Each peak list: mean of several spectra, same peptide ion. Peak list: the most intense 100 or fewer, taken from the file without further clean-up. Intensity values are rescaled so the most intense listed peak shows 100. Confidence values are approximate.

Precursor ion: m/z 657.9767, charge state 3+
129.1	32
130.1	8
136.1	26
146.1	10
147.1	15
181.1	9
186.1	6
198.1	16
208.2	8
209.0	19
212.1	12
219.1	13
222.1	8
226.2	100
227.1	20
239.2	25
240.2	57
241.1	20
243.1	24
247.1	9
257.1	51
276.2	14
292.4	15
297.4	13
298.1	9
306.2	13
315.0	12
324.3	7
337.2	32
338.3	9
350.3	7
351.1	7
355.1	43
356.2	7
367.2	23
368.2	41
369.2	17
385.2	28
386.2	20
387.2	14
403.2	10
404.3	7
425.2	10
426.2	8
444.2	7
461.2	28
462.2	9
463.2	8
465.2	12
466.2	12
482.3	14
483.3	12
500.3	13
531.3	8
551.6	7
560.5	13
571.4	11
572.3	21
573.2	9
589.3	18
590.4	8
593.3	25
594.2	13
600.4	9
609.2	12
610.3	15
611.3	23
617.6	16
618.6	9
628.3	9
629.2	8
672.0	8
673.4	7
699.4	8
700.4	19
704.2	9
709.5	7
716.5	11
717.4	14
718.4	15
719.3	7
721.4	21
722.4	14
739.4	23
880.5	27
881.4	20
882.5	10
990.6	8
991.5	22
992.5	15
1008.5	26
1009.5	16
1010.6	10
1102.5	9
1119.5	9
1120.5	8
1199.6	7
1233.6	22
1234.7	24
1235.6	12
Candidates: {"QQQ[+0.9840]PQQPQQYQQGQEK": "tentative, 50%", "QQQPQ[+0.9840]QPQQYQQGQEK": "speculative, 35%", "QQQPQQ[+0.9840]PQQYQQGQEK": "speculative, 10%"}
The fragments leave the site open.
Taxon: Zea mays
Peak identities (best match):
  129.1 y1-H2O or b2^2
  136.1 imm. Y
  147.1 y1
  239.2 b2-H2O
  240.2 b2-NH3
  257.1 b2
  276.2 y2
  368.2 b3-H2O
  444.2 y4-NH3
  461.2 y4
  462.2 y4 13C
  465.2 b4-H2O
  571.4 y5-H2O
  572.3 y5-NH3
  573.2 y5-NH3 13C
  589.3 y5
  590.4 y5 13C
  593.3 b5-H2O
  611.3 b5
  617.6 y10^2
  628.3 b10^2
  699.4 y6-H2O
  700.4 y6-NH3
  717.4 y6
  739.4 b6
  880.5 y7
  990.6 y8-H2O
  991.5 y8-NH3
  992.5 y8-NH3 13C
  1008.5 y8
  1009.5 y8 13C
  1233.6 y10

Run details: Sample species: Zea mays. Ions fragmented via HCD. Fragments were measured at unit resolution, so match them within 0.5 m/z.